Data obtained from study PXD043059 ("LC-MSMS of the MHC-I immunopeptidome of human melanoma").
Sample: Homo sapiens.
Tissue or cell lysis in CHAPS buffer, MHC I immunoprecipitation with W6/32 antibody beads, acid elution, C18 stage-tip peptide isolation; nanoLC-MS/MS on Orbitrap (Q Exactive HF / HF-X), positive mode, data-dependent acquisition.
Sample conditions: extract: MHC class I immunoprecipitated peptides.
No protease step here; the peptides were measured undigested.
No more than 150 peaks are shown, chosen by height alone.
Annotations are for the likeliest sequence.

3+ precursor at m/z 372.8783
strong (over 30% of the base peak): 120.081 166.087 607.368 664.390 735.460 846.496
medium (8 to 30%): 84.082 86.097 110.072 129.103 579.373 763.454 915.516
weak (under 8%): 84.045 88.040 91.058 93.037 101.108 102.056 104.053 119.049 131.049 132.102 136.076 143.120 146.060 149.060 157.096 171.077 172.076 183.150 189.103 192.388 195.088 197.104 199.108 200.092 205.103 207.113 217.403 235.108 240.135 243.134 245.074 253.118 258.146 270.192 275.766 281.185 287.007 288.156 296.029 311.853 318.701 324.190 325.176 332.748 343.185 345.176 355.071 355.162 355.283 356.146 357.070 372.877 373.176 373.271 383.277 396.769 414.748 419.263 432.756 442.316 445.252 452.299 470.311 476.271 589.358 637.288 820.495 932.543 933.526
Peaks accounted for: y1 (166.087) | y2 (253.118) | b2 (270.192) | b3 (383.277) | b4 (470.311) | b5 (607.368) | b6 (664.390) | b7 (763.454) | b8²⁺ (432.756) | b9²⁺ (476.271) | y2-H2O (235.108) | b4-H2O (452.299) | b5-H2O (589.358) | b8-H2O (846.496) | b9-H2O (933.526) | a3 (355.283) | a4 (442.316) | a5 (579.373) | a7 (735.460) | parent³⁺ (372.877) | GV-CO internal (129.103) | GV internal (157.096) | HG internal (195.088) | GVT-H2O internal (240.135) | GVT internal (258.146) | VTS internal (288.156) | GVTS internal (345.176) | immonium L/I (86.097) | immonium H (110.072) | immonium F (120.081)
Call: RILSHGVTSF - 0.99
Intensity explained: 82%
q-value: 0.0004
Source protein: N-acetylglucosamine-6-phosphate deacetylase (AMDHD2, Q9Y303)
Precursor neutral mass: 1115.613 Da
Order not shown by the fragments: R1-I2